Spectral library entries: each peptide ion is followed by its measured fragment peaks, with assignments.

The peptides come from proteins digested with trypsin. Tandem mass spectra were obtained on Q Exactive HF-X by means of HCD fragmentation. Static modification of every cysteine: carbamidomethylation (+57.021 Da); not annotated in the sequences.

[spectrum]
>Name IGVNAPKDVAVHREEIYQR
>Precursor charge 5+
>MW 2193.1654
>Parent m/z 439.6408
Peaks
> (157.098 m/z, 165)
> (157.134 m/z, 255)
> (158.093 m/z, 254) [y1-NH3]
> (159.093 m/z, 129)
> (171.113 m/z, 136) [b2]
> (173.129 m/z, 98)
> (175.119 m/z, 480) [y1]
> (179.049 m/z, 201)
> (183.150 m/z, 108)
> (197.165 m/z, 149)
> (210.026 m/z, 121)
> (215.980 m/z, 162)
> (226.156 m/z, 124)
> (228.135 m/z, 106)
> (233.165 m/z, 201)
> (255.017 m/z, 303)
> (261.160 m/z, 99)
> (271.141 m/z, 122) [GVN internal]
> (283.144 m/z, 162)
> (284.685 m/z, 98)
> (340.107 m/z, 132)
> (363.257 m/z, 122)
> (363.757 m/z, 161)
> (364.260 m/z, 233)
> (412.609 m/z, 110)
> (421.221 m/z, 100)
> (430.219 m/z, 119)
> (430.775 m/z, 212)
> (432.204 m/z, 114)
> (466.244 m/z, 154) [y3]
> (478.268 m/z, 100)
> (486.288 m/z, 99)
> (489.324 m/z, 147)
> (515.367 m/z, 226)
> (548.299 m/z, 109) [y13^3]
> (550.296 m/z, 100)
> (552.224 m/z, 143)
> (565.790 m/z, 598) [y8^2]
> (580.645 m/z, 709) [y14^3]
> (604.322 m/z, 345) [y15^3]
> (607.983 m/z, 105)
> (615.324 m/z, 451) [y9^2]
> (618.328 m/z, 257)
> (635.392 m/z, 301)
> (636.393 m/z, 999)
> (636.656 m/z, 229)
> (636.999 m/z, 240)
> (642.338 m/z, 533) [y16^3]
> (650.312 m/z, 253)
> (650.841 m/z, 345) [y10^2]
> (651.338 m/z, 402) [y10^2+i]
> (659.354 m/z, 140)
> (682.358 m/z, 178)
> (699.290 m/z, 110)
> (700.385 m/z, 240)
> (700.876 m/z, 196)
> (716.371 m/z, 149)
> (748.464 m/z, 108)
> (749.480 m/z, 564)
> (757.890 m/z, 683) [y12^2]
> (764.357 m/z, 270)
> (765.375 m/z, 170)
> (821.934 m/z, 321) [y13^2]
> (870.462 m/z, 531) [y14^2]
Confidence: confident